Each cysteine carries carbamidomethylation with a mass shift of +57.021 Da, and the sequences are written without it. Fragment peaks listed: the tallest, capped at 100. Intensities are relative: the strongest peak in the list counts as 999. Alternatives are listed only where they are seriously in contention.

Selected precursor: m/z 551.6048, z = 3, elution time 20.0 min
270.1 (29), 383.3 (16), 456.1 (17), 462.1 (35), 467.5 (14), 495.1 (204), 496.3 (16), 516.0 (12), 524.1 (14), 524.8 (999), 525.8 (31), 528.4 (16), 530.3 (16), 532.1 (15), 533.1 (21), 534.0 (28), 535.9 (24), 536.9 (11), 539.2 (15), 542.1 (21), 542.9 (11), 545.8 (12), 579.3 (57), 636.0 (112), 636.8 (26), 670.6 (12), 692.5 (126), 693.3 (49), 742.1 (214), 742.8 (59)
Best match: AVVIISHGMCEHSGR, confident, 99%
Mods: only the fixed ones; Elemental formula: C68H113N23O21S2; Monoisotopic mass: 1651.7923 Da; Precursor error: +0.2 ppm; Explained intensity: 36%; Observed mass: 1651.793 Da; Order not shown by the fragments: A1-V2, H7-R15
Ions assigned: 535.9 is y9^2+ | 579.3 is y10^2+ +S | 636.0 is y11^2+ +I | 692.5 is y12^2+ +I | 462.1 is y12^3+ | 742.1 is y13^2+ +V | 495.1 is y13^3+ | 270.1 is b3 +AVV

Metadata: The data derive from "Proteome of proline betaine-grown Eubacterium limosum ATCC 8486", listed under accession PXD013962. Species: Eubacterium limosum. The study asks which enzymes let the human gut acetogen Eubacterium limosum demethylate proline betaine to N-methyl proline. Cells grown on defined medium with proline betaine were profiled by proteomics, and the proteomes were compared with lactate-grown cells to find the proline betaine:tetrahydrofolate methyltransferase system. Sample conditions: strain: ATCC 8486; material: cells; medium: defined medium with 50 mM proline betaine; treatment: growth substrate proline betaine. The proteins had been digested by trypsin. Tandem mass spectra were obtained on Orbitrap Fusion. MS2 resolution: low (0.5 m/z tolerance).